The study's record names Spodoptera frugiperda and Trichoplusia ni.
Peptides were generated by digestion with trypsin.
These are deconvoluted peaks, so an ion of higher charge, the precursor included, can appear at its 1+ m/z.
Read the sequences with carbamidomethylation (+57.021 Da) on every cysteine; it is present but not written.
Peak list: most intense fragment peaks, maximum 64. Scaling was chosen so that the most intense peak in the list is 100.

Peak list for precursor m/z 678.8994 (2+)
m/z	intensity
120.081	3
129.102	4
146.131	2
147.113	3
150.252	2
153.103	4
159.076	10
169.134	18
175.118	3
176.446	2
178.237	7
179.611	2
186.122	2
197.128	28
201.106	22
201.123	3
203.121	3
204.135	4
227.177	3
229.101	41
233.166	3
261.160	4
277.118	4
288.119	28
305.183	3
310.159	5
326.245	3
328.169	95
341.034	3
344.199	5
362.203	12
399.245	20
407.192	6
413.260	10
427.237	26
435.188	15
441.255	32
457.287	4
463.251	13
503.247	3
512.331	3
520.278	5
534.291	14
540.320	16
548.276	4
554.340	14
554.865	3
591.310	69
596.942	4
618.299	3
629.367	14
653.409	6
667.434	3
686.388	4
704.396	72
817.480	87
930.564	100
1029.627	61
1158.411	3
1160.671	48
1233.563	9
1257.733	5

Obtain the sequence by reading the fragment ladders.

Precursor m/z = 678.8994, charge = 2+, neutral mass = 1355.784 Da.

Beginning at water plus a proton (19.018), read the y ions from the C-terminus:
y1 147.113: +128.095 = K
y2 204.135: +57.022 = G
y3 305.183: +101.048 = T
y4 362.203: +57.020 = G
y5 463.251: +101.048 = T
y6 534.291: +71.040 = A
y7 591.310: +57.019 = G
y8 704.396: +113.086 = L/I
y9 817.480: +113.084 = L/I
y10 930.564: +113.084 = L/I
y11 1029.627: +99.063 = V
y12 1160.671: +131.044 = M
y13 1257.733: +97.062 = P
The gap from the last y ion to the whole peptide (MH+) is 99.06, which corresponds to V

The b series goes from the N-terminus, and its starting value is a proton (1.007):
b2 197.128: +196.121 = perhaps P + V (order unknown)
b3 328.169: +131.041 = M
b4 427.237: +99.068 = V
b5 540.320: +113.083 = L/I
b6 653.409: +113.089 = L/I

Peptide match VPMVIILGATGTGK; calc. mass 1355.785 Da. The steps do not tell L from I, so the letters chosen there are not shown by the ladders.

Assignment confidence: 0.99
Peak identities: 129.102 y1-18 | 147.113 y1 | 159.076 int TG | 169.134 a2 | 186.122 y2-18 | 197.128 b2 | 201.106 int PM-28 | 204.135 y2 | 227.177 int II | 229.101 int PM | 305.183 y3 | 310.159 b3-18 | 326.245 int VII | 328.169 b3 | 344.199 y4-18 | 362.203 y4 | 399.245 a4 | 427.237 b4 | 441.255 int PMVI | 457.287 int MVII | 463.251 y5 | 512.331 a5 | 534.291 y6 | 540.320 b5 | 554.340 int PMVII | 591.310 y7 | 629.367 y13^2+ | 653.409 b6 | 686.388 y8-18 | 704.396 y8 | 817.480 y9 | 930.564 y10 | 1029.627 y11 | 1160.671 y12 | 1257.733 y13